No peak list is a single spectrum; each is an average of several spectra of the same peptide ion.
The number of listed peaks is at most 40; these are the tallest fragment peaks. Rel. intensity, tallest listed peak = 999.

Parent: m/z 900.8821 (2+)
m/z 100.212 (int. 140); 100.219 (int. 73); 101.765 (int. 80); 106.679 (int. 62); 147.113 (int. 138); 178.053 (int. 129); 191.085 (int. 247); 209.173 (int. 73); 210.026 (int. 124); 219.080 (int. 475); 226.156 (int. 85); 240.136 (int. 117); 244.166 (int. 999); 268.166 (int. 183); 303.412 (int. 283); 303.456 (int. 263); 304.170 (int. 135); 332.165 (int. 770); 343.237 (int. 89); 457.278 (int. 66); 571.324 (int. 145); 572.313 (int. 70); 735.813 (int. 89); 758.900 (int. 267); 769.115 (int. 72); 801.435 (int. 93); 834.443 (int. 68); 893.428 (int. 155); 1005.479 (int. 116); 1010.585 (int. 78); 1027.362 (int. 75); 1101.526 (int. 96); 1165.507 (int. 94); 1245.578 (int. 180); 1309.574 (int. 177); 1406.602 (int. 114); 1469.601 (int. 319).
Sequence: M[Oxidation]AIC[Carbamidomethyl]GSC[Carbamidomethyl]GM[Oxidation]MVNNVPK
Probability: 0.85
Runners-up: M[Oxidation]AIC[Carbamidomethyl]GSC[Carbamidomethyl]GMM[Oxidation]VNNVPK - 0.10
Positional isomers that this scan does not fully resolve.
Modified residues: oxidation on M1, carbamidomethylation on C4, carbamidomethylation on C7 and oxidation on M9; Molecular formula: C70H121N21O24S5; Calculated monoisotopic mass: 1799.7497 Da; Share of listed intensity explained: 65%; Residues the ladder does not order: M1-A2, G5-S6, G8-M9, M10-V11
Fragment assignments (first sequence):
m/z 100.212 (int. 140) = unknown; 100.219 (int. 73) = unknown; 101.765 (int. 80) = unknown; 106.679 (int. 62) = unknown; 147.113 (int. 138) = y_1; 178.053 (int. 129) = unknown; 191.085 (int. 247) = a_2; 209.173 (int. 73) = unknown; 210.026 (int. 124) = unknown; 219.080 (int. 475) = b_2; 226.156 (int. 85) = y_2-H2O; 240.136 (int. 117) = unknown; 244.166 (int. 999) = y_2; 268.166 (int. 183) = b_3-CH4SO; 303.412 (int. 283) = unknown; 303.456 (int. 263) = unknown; 304.170 (int. 135) = a_3; 332.165 (int. 770) = b_3; 343.237 (int. 89) = y_3; 457.278 (int. 66) = y_4; 571.324 (int. 145) = y_5; 572.313 (int. 70) = unknown; 735.813 (int. 89) = unknown; 758.900 (int. 267) = unknown; 769.115 (int. 72) = unknown; 801.435 (int. 93) = y_7; 834.443 (int. 68) = unknown; 893.428 (int. 155) = unknown; 1005.479 (int. 116) = y_9; 1010.585 (int. 78) = unknown; 1027.362 (int. 75) = unknown; 1101.526 (int. 96) = y_10-CH4SO; 1165.507 (int. 94) = y_10; 1245.578 (int. 180) = y_12-CH4SO; 1309.574 (int. 177) = y_12; 1406.602 (int. 114) = unknown; 1469.601 (int. 319) = y_13.

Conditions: The biological material was derived from Escherichia coli. Spectra were acquired by HCD fragmentation.